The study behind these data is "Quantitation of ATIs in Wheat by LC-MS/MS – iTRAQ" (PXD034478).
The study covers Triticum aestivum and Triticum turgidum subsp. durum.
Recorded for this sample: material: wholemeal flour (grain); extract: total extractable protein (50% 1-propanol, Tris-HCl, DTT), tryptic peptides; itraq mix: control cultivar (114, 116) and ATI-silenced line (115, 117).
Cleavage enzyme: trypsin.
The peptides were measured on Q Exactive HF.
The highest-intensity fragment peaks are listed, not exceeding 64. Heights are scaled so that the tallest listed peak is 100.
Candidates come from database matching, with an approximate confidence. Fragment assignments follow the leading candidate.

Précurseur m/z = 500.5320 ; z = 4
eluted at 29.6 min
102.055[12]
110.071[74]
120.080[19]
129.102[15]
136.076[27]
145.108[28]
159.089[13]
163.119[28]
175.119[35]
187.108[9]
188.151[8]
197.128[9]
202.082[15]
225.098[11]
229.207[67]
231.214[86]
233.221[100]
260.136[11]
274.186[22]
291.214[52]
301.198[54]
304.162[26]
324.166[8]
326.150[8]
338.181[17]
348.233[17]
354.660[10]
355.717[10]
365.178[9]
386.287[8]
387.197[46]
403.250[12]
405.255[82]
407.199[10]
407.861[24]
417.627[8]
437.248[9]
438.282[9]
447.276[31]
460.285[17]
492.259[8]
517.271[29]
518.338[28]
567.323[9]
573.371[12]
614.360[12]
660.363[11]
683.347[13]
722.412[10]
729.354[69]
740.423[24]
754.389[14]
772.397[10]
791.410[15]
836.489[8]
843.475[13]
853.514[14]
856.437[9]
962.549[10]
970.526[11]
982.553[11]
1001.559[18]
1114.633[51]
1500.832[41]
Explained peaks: 175.119 y1 +R, 274.186 y2 +V, 517.271 y4 +NE, 729.354 y6 +PD, 365.178 y6 2+, 1001.559 y7 +K[+144.1021], 1114.633 y8 +L, 614.360 y9 2+ +I, 338.181 b3 +LSH, 437.248 b4 +V, 772.397 b7 +YTA, 683.347 b6-H2O, 754.389 b7-H2O, 324.166 internal-SHV, 102.055 Imm-E, 110.071 Imm-H, 136.076 Imm-Y, 145.108 whole tag
Best match: LSHVYTAILK[+144.1021]PDNEVR
Probability correct: 99%
Calculated mass: 1998.1020 Da; Mass error: -1.6 ppm; Explained intensity: 30%; Backbone bonds with an ion: 9 of 15; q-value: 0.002